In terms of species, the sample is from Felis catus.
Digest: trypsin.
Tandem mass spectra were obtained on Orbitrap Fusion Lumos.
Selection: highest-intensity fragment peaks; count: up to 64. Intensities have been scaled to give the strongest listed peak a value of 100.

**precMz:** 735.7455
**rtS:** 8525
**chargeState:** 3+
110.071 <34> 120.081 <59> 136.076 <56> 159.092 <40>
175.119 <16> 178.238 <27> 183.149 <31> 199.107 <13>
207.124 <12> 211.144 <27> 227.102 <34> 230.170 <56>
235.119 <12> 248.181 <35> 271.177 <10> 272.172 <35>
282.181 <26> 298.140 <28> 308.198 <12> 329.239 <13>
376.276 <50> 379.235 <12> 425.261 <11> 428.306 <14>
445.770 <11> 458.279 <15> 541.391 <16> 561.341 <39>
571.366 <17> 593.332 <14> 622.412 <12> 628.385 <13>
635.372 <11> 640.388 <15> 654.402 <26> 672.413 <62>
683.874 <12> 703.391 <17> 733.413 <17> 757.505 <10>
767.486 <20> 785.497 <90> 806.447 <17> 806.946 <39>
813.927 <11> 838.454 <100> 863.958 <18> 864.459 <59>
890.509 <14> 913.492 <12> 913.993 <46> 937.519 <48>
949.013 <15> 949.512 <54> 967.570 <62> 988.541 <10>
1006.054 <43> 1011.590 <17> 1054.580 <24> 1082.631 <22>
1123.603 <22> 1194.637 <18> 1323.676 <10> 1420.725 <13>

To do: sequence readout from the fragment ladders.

The neutral mass of the precursor (m/z 735.7455, 3+) is 2204.215 Da.

From a start of water plus a proton (19.018), the y ions read from the C-terminal end:
y1 175.119: +156.101 = R
y3 425.261: +250.142 = maybe H + L/I; order not shown
y? 838.454: +413.193 = unidentified residues
y? 937.519: +99.065 = V
y? 1123.603: +186.084 = W
y? 1194.637: +71.034 = A
y? 1323.676: +129.039 = E
y? 1420.725: +97.049 = P
Beyond the last y ion, up to the whole peptide (MH+): 784.50 = unidentified residues

b series, read from the N-terminus, starting from a proton (1.007):
b1 329.239: +328.232 = V with the terminal +229.16
b2 458.279: +129.040 = E
b3 571.366: +113.087 = L/I
b4 672.413: +101.047 = T
b5 785.497: +113.084 = L/I
b7 1011.590: +226.093 = maybe E + P; order not shown
b8 1082.631: +71.041 = A

These steps get as far as [+229.1629]-VELTLPEAWV{413.193}{250.142}R, leaving the gaps open. Each L may be isoleucine.

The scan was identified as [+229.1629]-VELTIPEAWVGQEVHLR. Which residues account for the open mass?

The gap of 413.193 is GQEV, calculated 413.191.
The gap of 250.142 is HL, calculated 250.143.
Its calculated mass is 2204.216 Da, and the precursor gives 2204.215.

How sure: 99%
Ions assigned: 110.071 Imm-H, 159.092 Imm-W, 175.119 y1, 230.170 tag ion, 271.177 y2-NH3, 298.140 int. PEA, 329.239 b1, 425.261 y3, 458.279 b2, 571.366 b3, 654.402 b4-H2O, 672.413 b4, 757.505 a5, 767.486 b5-H2O, 785.497 b5, 838.454 y7, 937.519 y8, 1011.590 b7, 1082.631 b8, 1123.603 y9, 1194.637 y10, 1323.676 y11, 1420.725 y12